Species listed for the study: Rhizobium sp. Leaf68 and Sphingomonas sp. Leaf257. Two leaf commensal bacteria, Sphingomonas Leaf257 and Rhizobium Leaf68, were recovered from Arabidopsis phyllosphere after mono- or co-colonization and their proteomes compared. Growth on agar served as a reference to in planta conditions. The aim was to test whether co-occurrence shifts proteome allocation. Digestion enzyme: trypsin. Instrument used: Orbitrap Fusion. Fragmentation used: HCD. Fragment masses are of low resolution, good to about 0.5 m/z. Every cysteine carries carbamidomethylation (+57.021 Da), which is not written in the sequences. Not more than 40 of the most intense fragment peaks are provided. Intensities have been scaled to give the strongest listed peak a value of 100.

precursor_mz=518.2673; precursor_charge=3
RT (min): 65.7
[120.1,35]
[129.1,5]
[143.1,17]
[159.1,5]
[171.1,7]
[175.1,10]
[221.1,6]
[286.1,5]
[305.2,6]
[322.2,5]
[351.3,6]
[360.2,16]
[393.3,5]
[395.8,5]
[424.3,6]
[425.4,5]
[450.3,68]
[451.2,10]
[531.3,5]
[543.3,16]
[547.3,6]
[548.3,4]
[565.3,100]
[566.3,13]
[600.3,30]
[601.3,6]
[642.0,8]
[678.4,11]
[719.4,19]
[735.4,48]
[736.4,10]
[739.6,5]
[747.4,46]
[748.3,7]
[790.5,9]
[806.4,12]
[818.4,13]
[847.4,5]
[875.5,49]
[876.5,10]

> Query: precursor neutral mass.
1551.780 Da, from (m/z − 1.00728) × 3.

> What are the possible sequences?
LRASDGFAGIDGAFR (99%)

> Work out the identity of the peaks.
565.3 is y5, 450.3 is y4, 875.5 is b9, 735.4 is y7, 747.4 is b7, 120.1 is imm F, 600.3 is b6, 719.4 is a7, 543.3 is b5, 818.4 is b8, 566.3 is y5 isotope, 806.4 is y8, 678.4 is y6, 736.4 is y7 isotope, 451.2 is y4 isotope, 876.5 is b9 isotope, 175.1 is y1, 790.5 is a8, 748.3 is b7 isotope, 171.1 is b3++, 601.3 is b6 isotope, 305.2 is y2-NH3, 547.3 is y5-H2O, 322.2 is y2, 393.3 is y3